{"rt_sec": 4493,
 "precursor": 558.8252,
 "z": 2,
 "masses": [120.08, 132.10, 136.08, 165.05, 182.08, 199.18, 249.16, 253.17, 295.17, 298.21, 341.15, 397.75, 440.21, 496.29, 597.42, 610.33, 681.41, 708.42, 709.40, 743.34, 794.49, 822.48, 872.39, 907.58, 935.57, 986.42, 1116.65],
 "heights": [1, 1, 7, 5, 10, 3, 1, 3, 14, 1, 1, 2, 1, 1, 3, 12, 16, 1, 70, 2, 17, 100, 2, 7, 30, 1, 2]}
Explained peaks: 182.08 is y1 +Y, 295.17 is y2 +I, 496.29 is b4, 610.33 is b5 +N, 709.40 is b6 +V, 822.48 is b7 +I, 935.57 is b8 +I, 253.17 is b2-NH3, 681.41 is a6, 794.49 is a7, 907.58 is a8, 1116.65 is precursor, 341.15 is int PEN, 440.21 is int PENV, 136.08 is Y immonium
Proposed peptide: IRPENVIIY
How sure: 99%
Molecular formula: C52H85N13O14; Mass error: +1.7 ppm; Bond coverage: 5 of 8; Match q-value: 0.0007; Measured neutral mass: 1115.636 Da

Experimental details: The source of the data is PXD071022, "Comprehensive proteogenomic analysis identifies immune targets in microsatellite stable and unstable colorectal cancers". Taxonomy: Homo sapiens. No protease was added before measurement. For these measurements the instrument was Orbitrap Ascend.